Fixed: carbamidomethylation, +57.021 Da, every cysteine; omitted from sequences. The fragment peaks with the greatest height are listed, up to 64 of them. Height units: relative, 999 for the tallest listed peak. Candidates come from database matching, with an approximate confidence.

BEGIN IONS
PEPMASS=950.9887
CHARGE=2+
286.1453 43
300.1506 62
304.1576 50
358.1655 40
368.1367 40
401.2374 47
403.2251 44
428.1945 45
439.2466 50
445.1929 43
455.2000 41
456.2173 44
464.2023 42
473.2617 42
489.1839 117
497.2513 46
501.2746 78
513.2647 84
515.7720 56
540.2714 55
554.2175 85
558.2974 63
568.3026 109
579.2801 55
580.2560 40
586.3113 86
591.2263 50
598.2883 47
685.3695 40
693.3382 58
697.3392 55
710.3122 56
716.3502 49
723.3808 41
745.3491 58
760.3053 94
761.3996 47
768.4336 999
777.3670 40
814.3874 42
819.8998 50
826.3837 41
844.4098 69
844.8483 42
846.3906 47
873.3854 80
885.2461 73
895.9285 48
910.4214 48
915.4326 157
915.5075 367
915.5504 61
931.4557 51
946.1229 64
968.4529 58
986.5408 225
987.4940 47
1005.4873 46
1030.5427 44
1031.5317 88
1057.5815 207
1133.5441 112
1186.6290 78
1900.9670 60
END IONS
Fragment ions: 501.27: y5+, 558.30: y6+, 768.43: y8+, 915.51: y9+, 986.54: y10+, 1057.58: y11+, 1186.63: y12+, 586.31: b5+, 844.41: b7+, 915.43: b8+, 1133.54: b10+, 439.25: b4-H2O+, 568.30: b5-H2O+, 697.34: b6-H2O+, 826.38: b7-H2O+, 968.45: b9-H2O+, 1900.97: parent+, 489.18: internal ETEE
Potential peptides:
1. LLETEEEAAFPLGGATPR: fairly confident, 90%
Precursor mass error: +2.6 ppm
Intensity explained: 55%
Cleavages seen: 8 of 17
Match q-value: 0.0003
From protein: Amine oxidase [copper-containing] 3 (Aoc3, O70423)
Protein positions: 568-585
Observed mass: 1899.963 Da
Stretches of unproven order: L1-E5, P11-L12, G14-R18

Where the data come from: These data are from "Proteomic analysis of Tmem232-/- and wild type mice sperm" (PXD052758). Sampled organism(s): Mus musculus. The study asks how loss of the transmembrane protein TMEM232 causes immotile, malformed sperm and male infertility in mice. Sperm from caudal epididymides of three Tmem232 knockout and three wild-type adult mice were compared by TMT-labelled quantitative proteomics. Conditions of this sample: material: sperm from caudal epididymis; time: 8 weeks old; multiplexed genotypes: Tmem232 knockout and wild type. enzyme=trypsin. These spectra were measured on timsTOF Pro. Note that fragments of known charge are reported as if singly charged.